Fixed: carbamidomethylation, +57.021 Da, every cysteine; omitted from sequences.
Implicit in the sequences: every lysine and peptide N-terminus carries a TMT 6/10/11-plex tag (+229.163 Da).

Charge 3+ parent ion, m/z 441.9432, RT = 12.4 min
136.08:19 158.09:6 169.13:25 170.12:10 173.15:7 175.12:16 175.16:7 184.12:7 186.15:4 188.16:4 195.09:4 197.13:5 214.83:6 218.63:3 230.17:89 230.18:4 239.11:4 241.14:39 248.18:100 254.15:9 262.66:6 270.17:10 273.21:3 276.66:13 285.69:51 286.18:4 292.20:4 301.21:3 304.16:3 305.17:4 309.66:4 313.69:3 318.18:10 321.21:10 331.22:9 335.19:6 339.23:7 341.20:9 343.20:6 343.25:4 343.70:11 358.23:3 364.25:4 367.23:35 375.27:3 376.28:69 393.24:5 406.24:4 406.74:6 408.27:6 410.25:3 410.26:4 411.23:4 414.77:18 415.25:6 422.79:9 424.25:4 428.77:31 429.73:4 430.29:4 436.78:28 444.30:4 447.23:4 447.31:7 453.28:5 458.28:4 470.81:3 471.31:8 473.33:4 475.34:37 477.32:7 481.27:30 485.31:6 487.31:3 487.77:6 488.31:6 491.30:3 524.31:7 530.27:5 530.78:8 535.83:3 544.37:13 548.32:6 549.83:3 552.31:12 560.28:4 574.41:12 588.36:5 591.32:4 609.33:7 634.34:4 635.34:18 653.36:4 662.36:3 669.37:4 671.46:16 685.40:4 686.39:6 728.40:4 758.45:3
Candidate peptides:
- HNATPVVK, almost certain, 99%
Theoretical neutral mass: 1322.8076 Da; Precursor mass error: +0.1 ppm; Cleavages seen: 7 of 7; Protein match: Metabotropic glutamate receptor 2 (Grm2, P31421); Protein's organism: Rattus norvegicus
Labelled peaks: 230.17 intact tag; 376.28 y_1; 241.14 b_2 2+; 475.34 y_2; 367.23 b_1; 481.27 b_2; 635.34 b_4-H2O; 671.46 y_4; 276.66 b_3 2+; 574.41 y_3; 552.31 b_3; 318.18 b_4-H2O 2+; 524.31 a_3; 339.23 a_1; 184.12 b_1 2+; 453.28 a_2; 653.36 b_4

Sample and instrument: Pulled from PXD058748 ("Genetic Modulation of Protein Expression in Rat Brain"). Organism: Rattus norvegicus. Sample details: material: whole brain. The proteins were cleaved with trypsin. MS instrument: Orbitrap Fusion | fragmentation: HCD.